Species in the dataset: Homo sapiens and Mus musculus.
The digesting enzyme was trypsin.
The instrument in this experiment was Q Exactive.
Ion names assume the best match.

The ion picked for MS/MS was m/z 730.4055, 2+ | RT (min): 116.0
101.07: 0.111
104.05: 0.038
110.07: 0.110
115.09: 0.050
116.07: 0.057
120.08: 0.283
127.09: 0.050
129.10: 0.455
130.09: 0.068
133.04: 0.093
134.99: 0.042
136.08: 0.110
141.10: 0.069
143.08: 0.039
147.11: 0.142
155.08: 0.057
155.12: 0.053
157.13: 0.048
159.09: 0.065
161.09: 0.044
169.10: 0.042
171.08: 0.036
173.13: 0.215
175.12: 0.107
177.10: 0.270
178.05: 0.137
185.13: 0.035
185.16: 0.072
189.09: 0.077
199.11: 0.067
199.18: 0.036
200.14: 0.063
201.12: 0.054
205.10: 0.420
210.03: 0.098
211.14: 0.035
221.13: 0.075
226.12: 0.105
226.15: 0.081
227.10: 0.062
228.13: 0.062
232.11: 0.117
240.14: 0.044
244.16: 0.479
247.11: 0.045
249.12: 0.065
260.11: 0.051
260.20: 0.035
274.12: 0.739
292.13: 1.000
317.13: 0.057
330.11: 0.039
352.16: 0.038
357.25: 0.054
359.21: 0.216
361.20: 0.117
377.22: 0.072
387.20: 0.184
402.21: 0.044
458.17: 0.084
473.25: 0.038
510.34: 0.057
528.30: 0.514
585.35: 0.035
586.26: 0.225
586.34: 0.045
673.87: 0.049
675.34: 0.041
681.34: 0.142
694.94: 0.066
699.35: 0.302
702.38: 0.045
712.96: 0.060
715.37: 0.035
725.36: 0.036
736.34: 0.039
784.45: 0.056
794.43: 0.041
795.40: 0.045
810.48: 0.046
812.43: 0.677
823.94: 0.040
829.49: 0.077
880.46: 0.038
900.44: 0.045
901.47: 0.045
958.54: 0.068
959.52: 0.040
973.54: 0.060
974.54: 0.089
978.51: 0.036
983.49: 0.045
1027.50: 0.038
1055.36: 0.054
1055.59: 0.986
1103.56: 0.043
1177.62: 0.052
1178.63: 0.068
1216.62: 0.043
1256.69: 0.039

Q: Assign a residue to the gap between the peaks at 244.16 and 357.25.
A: They sit 113.09 apart, and that matches leucine or isoleucine (L/I) (residue mass 113.08).

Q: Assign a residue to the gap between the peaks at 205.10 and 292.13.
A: Taking the difference yields 87.03, in agreement with serine (S), residue mass 87.03.

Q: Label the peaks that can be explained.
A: {"imm Q": 101.07, "imm F": 120.08, "y1-18": 129.10, "y1-17": 130.09, "y1": 147.11, "SI-28 internal": 173.13, "a2": 177.10, "PE-28 internal": 199.11, "SI internal": 201.12, "b2": 205.10, "IP internal": 211.14, "y2-18": 226.15, "PE internal": 227.10, "y2": 244.16, "b3-18": 274.12, "b3": 292.13, "PEC internal": 330.11, "y3": 357.25, "b4-18": 387.20, "PECQ internal": 458.17, "CQKL internal": 473.25, "y9^2+": 528.30, "PECQK internal": 586.26, "PECQKL internal": 699.35, "y7": 829.49, "y8": 958.54, "y9": 1055.59}

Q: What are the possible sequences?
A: GFSIPECQKLLPK
Match confidence: 99%

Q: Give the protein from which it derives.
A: Citrate synthase, mitochondrial (CS, O75390, Homo sapiens), residues 95 to 107.